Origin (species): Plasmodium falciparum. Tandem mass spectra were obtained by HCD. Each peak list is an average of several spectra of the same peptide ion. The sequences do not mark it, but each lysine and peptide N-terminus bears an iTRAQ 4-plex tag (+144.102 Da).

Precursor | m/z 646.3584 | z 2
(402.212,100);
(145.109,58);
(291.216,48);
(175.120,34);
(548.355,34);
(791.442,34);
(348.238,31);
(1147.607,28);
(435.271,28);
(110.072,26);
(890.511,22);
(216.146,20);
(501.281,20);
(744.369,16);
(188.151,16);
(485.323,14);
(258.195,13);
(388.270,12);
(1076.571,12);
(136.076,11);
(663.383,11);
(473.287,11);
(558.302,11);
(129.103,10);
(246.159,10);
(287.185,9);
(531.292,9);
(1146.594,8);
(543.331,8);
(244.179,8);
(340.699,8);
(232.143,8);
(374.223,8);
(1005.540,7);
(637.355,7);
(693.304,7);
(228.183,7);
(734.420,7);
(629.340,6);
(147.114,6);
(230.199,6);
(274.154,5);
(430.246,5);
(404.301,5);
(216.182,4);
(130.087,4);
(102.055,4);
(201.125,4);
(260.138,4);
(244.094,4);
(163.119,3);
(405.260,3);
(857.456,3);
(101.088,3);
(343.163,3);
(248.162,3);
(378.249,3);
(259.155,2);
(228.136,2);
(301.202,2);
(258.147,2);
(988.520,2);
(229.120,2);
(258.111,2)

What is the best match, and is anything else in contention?
1. AADVGADLSGK, probability 99%

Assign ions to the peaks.
402.212: b3, 145.109: tag ion, 291.216: y1, 548.355: y4, 791.442: y7, 348.238: y2, 435.271: y3, 890.511: y8, 216.146: b1, 501.281: b4, 744.369: b7, 188.151: a1, 1076.571: y10, 663.383: y5, 473.287: a4, 558.302: b5, 287.185: b2, 1005.540: y9, 637.355: parent-H2O²⁺, 734.420: y6, 629.340: b6, 201.125: LS internal, 244.094: GAD internal, 857.456: b8, 343.163: ADVG internal, 228.136: VGA internal, 258.147: LSG internal, 988.520: y9-NH3, 229.120: DL internal

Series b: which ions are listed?
b1, b2, b3, b4, b5, b6, b7 and b8.

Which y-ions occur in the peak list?
y1, y2, y3, y4, y5, y6, y7, y8, y9 and y10.

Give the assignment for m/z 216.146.
mz=216.146; ion=b1; description=the first residue (A), charge 1+